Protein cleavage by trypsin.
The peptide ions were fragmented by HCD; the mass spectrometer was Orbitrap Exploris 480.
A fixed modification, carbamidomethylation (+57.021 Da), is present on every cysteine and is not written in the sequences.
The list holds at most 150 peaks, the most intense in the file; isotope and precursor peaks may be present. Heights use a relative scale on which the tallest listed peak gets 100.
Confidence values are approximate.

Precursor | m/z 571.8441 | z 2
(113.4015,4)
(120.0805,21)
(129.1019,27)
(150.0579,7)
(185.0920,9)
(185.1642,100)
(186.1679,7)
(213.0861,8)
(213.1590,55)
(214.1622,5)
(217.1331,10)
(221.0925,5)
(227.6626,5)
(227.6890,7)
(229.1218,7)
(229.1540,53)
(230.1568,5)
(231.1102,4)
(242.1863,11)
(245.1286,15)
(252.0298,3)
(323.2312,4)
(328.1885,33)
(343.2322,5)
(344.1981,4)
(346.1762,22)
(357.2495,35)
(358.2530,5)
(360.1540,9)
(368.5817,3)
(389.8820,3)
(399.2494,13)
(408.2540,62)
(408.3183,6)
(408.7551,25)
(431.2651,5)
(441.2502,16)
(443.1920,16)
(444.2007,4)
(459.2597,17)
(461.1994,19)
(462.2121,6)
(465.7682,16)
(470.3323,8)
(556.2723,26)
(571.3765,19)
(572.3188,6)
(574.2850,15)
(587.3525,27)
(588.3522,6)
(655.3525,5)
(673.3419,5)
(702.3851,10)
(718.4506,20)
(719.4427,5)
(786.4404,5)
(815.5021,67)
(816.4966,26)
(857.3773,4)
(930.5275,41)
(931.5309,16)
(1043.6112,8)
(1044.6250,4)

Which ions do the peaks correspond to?
229.1540 = y2, 357.2495 = y3, 470.3323 = y4, 718.4506 = y6, 815.5021 = y7, 408.2540 = y7++, 930.5275 = y8, 465.7682 = y8++, 1043.6112 = y9, 213.1590 = b2, 328.1885 = b3, 786.4404 = b7, 399.2494 = y7-H2O++, 185.1642 = a2, 185.0920 = int(DP-CO), 213.0861 = int(DP), 217.1331 = int(PF-CO), 242.1863 = int(IK), 245.1286 = int(PF), 343.2322 = int(TIK), 346.1762 = int(PFT), 360.1540 = int(DPF), 459.2597 = int(PFTI), 461.1994 = int(DPFT), 587.3525 = int(PFTIK), 120.0805 = immonium F, 186.1679 = a2 13C, 214.1622 = b2 13C, 230.1568 = y2 13C, 358.2530 = y3 13C, 408.7551 = y7++ 13C, 588.3522 = int(PFTIK) 13C, 931.5309 = y8 13C

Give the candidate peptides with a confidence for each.
VLDPFTIKPL
Chance of being right: 90%
Not ruled out: VIDPFTIKPL (10%)
The sequence fits with Ile and with Leu.

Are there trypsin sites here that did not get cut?
None present.

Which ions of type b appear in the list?
b2, b3 and b7.